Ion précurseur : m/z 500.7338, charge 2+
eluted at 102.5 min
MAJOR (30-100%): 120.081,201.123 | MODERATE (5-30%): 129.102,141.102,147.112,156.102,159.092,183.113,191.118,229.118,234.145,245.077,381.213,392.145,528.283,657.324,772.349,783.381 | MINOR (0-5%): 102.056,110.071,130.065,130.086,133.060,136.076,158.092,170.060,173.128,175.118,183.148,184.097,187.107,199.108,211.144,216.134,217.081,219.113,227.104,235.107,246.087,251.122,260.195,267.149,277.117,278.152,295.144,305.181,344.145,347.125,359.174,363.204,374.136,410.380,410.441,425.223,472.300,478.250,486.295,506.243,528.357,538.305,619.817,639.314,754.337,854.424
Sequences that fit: {"DIDEFFSK": 0.99}
Mods: none
Monoisotopic mass: 999.4549 Da
Bonds covered: 6 of 7
Neutral mass: 999.453 Da
Order not shown by the fragments: D1-I2
Ion assignments: 147.112 (y1) | 234.145 (y2) | 381.213 (y3) | 528.283 (y4) | 657.324 (y5) | 772.349 (y6) | 229.118 (b2) | 344.145 (b3) | 129.102 (y1-H2O) | 130.086 (y1-NH3) | 216.134 (y2-H2O) | 363.204 (y3-H2O) | 639.314 (y5-H2O) | 754.337 (y6-H2O) | 201.123 (a2) | 217.081 (DE-CO internal) | 235.107 (FS internal) | 245.077 (DE internal) | 267.149 (FF-CO internal) | 277.117 (EF internal) | 295.144 (FF internal) | 374.136 (DEF-H2O internal) | 392.145 (DEF internal) | 102.056 (imm(E)) | 120.081 (imm(F))

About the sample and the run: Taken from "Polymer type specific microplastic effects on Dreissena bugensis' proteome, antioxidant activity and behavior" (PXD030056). The sample was prepared from Dreissena rostriformis bugensis. Conditions of this sample: material: digestive gland. Protease used: trypsin. Instrument = Q Exactive HF-X.